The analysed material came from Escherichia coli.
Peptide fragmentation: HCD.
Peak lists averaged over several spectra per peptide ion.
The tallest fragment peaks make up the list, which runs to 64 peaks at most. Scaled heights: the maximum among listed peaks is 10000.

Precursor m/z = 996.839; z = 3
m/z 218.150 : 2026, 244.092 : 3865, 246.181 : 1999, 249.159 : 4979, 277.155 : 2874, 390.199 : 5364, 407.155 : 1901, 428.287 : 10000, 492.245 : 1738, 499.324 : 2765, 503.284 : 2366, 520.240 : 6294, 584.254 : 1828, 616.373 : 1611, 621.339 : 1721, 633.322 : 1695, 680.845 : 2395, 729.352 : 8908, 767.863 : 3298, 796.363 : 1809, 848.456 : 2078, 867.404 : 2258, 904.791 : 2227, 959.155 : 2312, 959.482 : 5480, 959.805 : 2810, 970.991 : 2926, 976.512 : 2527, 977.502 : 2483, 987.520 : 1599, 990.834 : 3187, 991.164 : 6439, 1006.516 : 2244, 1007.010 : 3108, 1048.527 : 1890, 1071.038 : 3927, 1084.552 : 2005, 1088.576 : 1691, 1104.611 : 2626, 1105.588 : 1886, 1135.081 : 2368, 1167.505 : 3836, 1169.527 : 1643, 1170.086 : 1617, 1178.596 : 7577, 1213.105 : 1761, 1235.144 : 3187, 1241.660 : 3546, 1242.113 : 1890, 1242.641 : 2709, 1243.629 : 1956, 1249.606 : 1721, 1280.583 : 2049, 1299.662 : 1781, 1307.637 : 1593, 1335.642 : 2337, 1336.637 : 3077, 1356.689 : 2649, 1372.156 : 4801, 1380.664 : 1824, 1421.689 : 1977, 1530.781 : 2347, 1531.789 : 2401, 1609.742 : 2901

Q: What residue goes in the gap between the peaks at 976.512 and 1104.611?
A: Subtraction gives 128.099, which matches the residue mass of lysine (K) (128.095).

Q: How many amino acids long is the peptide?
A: It contains 24 residues.

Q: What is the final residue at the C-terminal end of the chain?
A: K (lysine).

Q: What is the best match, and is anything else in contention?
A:
* IYNEISKEAWAQWQHKQTMLINEK - very high

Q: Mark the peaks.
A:
y19++: 1178.596
precursor-NH3+++: 991.164
b4: 520.240
b8-H2O: 959.482
y3: 390.199
a2: 249.159
b17++: 1071.038
internal NE: 244.092
y10: 1241.660
precursor-H2O+++: 990.834
y20++: 1235.144
b16++: 1007.010
y15++: 970.991
b2: 277.155
y22++: 1356.689
y9: 1104.611
y8: 976.512
b8: 977.502
y18++: 1135.081
y4: 503.284
y23+++: 959.155
y16++: 1006.516
y22+++: 904.791
b7: 848.456
b23++: 1421.689
b20++: 1243.629
internal YNE: 407.155
b9: 1048.527
y21++: 1299.662
a4: 492.245
y10++: 621.339
b5: 633.322
y19-NH3++: 1170.086
y5: 616.373